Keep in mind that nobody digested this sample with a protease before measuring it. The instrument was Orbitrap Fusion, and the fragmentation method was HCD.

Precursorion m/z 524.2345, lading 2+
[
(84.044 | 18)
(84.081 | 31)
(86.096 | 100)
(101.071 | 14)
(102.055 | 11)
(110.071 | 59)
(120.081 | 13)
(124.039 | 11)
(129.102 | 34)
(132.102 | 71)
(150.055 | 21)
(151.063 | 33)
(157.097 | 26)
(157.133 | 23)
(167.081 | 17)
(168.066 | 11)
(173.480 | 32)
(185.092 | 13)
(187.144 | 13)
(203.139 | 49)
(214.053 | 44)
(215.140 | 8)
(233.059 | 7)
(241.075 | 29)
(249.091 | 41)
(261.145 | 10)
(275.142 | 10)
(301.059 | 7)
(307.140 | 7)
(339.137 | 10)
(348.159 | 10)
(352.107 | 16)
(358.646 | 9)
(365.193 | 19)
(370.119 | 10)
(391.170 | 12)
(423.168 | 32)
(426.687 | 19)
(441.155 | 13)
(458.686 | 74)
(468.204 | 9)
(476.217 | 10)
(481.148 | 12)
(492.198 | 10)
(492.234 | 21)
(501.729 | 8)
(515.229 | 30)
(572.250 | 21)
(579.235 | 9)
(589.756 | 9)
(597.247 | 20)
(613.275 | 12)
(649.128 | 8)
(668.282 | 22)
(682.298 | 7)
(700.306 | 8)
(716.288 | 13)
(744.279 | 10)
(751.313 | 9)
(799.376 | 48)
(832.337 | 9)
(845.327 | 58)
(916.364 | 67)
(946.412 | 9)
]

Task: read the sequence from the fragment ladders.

The precursor at m/z 524.2345, charge 2+, has a neutral mass of 1046.454 Da.

y ions: C-terminus first, starting mass water plus a proton (19.018):
y1 132.102: +113.084 = L/I
y2 203.139: +71.037 = A
y ion 572.250: +369.111 = residues left unassigned
y ion 700.306: +128.056 = Q
y ion 799.376: +99.070 = V
y ion 946.412: +147.036 = M(+15.99)
Remaining mass between the last y ion and MH+: 101.05 = T

b ions, from the N-terminus, starting at a proton (1.007):
b2 249.091: +248.084 = possibly M(+15.99) + T
b3 348.159: +99.068 = V
b4 476.217: +128.058 = Q
b5 613.275: +137.058 = H
b6 716.288: +103.013 = C
b7 845.327: +129.039 = E
b8 916.364: +71.037 = A
Difference between MH+ less water and the last b ion: 113.09 = L/I

The match is TM[Oxidation]VQHCEAL (calculated mass 1046.453 Da). The ladders do not distinguish L from I.

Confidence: secure, 99%
Matched peaks:
Imm-E-H2O 84.044
Imm-L/I 86.096
Imm-Q 101.071
Imm-E 102.055
Imm-H 110.071
y1 132.102
b2-CH4SO 185.092
y2 203.139
int(CE) 233.059
int(HC) 241.075
b2 249.091
b5++ 307.140
b3 348.159
int(HCE-H2O) 352.107
b6++ 358.646
int(VQH) 365.193
int(HCE) 370.119
b7++ 423.168
int(HCEA) 441.155
b8++ 458.686
int(VQHC) 468.204
b4 476.217
parent-CH4SO++ 492.234
parent-H2O++ 515.229
y5 572.250
b5 613.275
y6-H2O 682.298
y6 700.306
b6 716.288
y7 799.376
b7 845.327
b8 916.364
y8 946.412